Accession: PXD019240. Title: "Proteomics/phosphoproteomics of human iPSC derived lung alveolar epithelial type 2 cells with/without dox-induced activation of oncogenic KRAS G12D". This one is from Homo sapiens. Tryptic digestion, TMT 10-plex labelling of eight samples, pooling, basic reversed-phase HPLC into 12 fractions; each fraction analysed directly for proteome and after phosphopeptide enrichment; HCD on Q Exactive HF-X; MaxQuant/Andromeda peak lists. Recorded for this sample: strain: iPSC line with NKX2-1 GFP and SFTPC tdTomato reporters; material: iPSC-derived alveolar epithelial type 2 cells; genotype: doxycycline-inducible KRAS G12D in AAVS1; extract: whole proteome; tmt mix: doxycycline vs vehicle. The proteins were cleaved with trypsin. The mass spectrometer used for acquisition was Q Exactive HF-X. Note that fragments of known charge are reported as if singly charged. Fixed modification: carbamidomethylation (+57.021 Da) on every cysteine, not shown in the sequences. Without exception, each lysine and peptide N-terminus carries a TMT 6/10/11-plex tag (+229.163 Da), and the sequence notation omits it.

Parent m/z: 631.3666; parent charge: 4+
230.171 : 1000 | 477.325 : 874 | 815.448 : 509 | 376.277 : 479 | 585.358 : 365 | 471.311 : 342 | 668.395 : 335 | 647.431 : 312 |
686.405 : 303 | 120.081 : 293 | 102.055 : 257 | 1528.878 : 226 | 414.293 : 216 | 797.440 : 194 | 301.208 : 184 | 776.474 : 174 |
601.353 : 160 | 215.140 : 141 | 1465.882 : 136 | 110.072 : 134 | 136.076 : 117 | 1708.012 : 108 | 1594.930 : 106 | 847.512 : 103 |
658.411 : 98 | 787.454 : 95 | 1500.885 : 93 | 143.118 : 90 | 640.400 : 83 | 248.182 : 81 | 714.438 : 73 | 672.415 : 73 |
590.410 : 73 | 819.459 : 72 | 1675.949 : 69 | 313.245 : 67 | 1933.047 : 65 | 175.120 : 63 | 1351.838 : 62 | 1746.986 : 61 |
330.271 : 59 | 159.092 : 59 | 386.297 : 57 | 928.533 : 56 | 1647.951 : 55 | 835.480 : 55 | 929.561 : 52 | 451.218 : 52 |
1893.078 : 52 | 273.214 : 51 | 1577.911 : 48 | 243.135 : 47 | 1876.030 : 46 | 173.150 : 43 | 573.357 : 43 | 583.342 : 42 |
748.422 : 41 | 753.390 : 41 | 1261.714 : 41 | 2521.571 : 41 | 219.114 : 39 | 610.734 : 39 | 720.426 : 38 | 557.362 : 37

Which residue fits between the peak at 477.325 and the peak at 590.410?
The match is leucine or isoleucine (L/I): gap 113.085, residue mass 113.084.

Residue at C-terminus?
The residue is lysine (K).

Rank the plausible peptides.
AIGNTELENKFAEGITK
How sure: confident, 99%
Alternative assignments: none in contention

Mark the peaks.
376.277 [y1 +K] | 477.325 [y2 +T] | 590.410 [y3 +I] | 647.431 [y4 +G] | 776.474 [y5 +E] | 847.512 [y6 +A] | 1351.838 [y8 +KF] | 1465.882 [y9 +N] | 1594.930 [y10 +E] | 1708.012 [y11 +L] | 301.208 [b1 +A] | 414.293 [b2 +I] | 471.311 [b3 +G] | 585.358 [b4 +N] | 686.405 [b5 +T] | 815.448 [b6 +E] | 928.533 [b7 +L] | 1528.878 [b10 +ENK] | 1675.949 [b11 +F] | 1746.986 [b12 +A] | 1876.030 [b13 +E] | 1933.047 [b14 +G] | 1577.911 [y10-NH3] | 668.395 [b5-H2O] | 797.440 [b6-H2O] | 273.214 [a1] | 386.297 [a2] | 557.362 [a4] | 658.411 [a5] | 787.454 [a6] | 1500.885 [a10] | 1647.951 [a11] | 215.140 [internal IT] | 219.114 [internal FA] | 243.135 [internal EL] | 583.342 [internal ENK-H2O] | 601.353 [internal ENK] | 714.438 [internal LENK] | 748.422 [internal ENKF] | 102.055 [immonium E] | 120.081 [immonium F] | 230.171 [whole tag]

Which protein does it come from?
Exosome RNA helicase MTR4 (MTREX, P42285), residues 1013 to 1029.

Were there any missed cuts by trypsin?
1 in total, after K10.

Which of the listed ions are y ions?
y1, y2, y3, y4, y5, y6, y8, y9, y10 and y11.

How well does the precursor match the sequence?
Using the theoretical m/z of 631.3663, one obtains an error of +0.5 ppm.